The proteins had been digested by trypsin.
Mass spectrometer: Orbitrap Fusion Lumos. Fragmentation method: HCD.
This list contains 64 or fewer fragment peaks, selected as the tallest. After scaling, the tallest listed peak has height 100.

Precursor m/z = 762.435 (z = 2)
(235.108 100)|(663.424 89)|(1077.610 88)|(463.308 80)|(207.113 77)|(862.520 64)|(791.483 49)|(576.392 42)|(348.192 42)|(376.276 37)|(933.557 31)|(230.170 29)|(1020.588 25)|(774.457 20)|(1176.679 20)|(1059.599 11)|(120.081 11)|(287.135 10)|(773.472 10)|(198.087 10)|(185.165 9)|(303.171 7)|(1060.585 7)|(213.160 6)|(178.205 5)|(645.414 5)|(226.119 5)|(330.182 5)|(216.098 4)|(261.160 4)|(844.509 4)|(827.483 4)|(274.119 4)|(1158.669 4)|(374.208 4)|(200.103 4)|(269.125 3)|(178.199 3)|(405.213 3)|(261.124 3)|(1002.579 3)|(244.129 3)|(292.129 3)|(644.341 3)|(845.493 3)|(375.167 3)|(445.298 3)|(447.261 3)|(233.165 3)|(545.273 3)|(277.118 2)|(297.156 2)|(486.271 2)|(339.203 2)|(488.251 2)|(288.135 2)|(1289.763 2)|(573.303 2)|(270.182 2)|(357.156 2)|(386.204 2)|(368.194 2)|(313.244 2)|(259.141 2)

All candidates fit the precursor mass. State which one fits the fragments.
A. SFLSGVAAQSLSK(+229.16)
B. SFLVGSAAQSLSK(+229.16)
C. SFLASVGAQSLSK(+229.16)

B; SFLVGSAAQSLSK(+229.16). Matching b and y ions: 11 for A, 14 for B and 10 for C.

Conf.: confident
Annotation:
mz,ion
235.108,b2
663.424,y4
1077.610,y9
463.308,y2
207.113,a2
862.520,y6
791.483,y5
576.392,y3
348.192,b3
376.276,y1
933.557,y7
230.170,whole tag
1020.588,y8
774.457,y5-NH3
1176.679,y10
1059.599,y9-H2O
120.081,immonium F
287.135,int AQS
773.472,y5-H2O
198.087,int QS-H2O
185.165,int LV-CO
1060.585,y9-NH3
213.160,int LV
645.414,y4-H2O
226.119,int VGS-H2O
330.182,b3-H2O
216.098,int QS
261.160,int FL
844.509,y6-H2O
1158.669,y10-H2O
200.103,int AQ
269.125,int AQS-H2O
1002.579,y8-H2O
244.129,int VGS
644.341,b7-H2O
845.493,y6-NH3
445.298,y2-H2O
447.261,b4
233.165,int FL-CO
486.271,b5-H2O
1289.763,y11
573.303,b6-H2O
270.182,int LVG